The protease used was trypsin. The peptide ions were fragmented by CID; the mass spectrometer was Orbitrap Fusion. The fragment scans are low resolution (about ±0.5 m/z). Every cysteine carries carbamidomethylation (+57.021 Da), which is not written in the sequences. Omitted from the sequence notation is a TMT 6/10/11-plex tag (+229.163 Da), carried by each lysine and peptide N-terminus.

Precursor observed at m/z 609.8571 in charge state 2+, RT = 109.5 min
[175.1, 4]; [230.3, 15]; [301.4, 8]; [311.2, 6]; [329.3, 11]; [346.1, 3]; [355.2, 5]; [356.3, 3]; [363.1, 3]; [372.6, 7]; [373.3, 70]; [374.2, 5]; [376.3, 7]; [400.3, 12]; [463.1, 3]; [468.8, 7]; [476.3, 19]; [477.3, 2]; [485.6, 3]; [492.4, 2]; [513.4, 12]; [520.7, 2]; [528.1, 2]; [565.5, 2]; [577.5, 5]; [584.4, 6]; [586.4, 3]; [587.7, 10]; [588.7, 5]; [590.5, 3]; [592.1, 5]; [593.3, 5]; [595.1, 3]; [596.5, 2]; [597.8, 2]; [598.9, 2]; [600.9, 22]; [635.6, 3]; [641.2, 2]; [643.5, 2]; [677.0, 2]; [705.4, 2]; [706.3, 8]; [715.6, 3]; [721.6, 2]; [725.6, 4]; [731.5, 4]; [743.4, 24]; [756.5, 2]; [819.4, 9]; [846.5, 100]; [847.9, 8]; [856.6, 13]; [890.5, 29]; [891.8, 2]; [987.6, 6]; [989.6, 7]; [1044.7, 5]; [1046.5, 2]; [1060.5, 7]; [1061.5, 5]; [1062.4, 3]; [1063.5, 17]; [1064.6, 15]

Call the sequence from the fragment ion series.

Since the precursor at m/z 609.8571 has charge 2+, its neutral mass is 1217.700 Da.

y ions read from the C-terminal end; the starting point is water plus a proton (19.018):
y1 175.1: +156.1 = R
y3 363.1: +188.0 = a gap (could be G + M, or S + T, in either order)
y4 476.3: +113.2 = L/I
y6 706.3: +230.0 = a gap (could be D + D, or E + T, or M + V, in either order)
y7 819.4: +113.1 = L/I
y8 890.5: +71.1 = A
The whole peptide (MH+) lies 328.2 above the last y ion, matching V with the terminal +229.16

For the b series, read from the N-terminus and start from a proton (1.007):
b1 329.3: +328.3 = V with the terminal +229.16
b2 400.3: +71.0 = A
b3 513.4: +113.1 = L/I
b5 743.4: +230.0 = a gap (could be D + D, or E + T, or M + V, in either order)
b6 856.6: +113.2 = L/I
b7 987.6: +131.0 = M
b8 1044.7: +57.1 = G
MH+ - H2O - last b ion: 156.0 = R

The steps fix VAL<gap 230.0>LMGR, where a mass stands for residues that they leave open. Read L as L or I.

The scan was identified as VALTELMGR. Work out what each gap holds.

230.0 = TE (calculated 230.090)
The whole peptide comes to 1217.700 Da, against 1217.700 measured.

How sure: high
Labelled peaks:
175.1: y1
363.1: y3
476.3: y4
706.3: y6
819.4: y7
890.5: y8
329.3: b1
400.3: b2
513.4: b3
743.4: b5
856.6: b6
987.6: b7
1044.7: b8
346.1: y3-17
596.5: b4-18
301.4: a1
586.4: a4
600.9: parent-18^2
477.3: y4 13C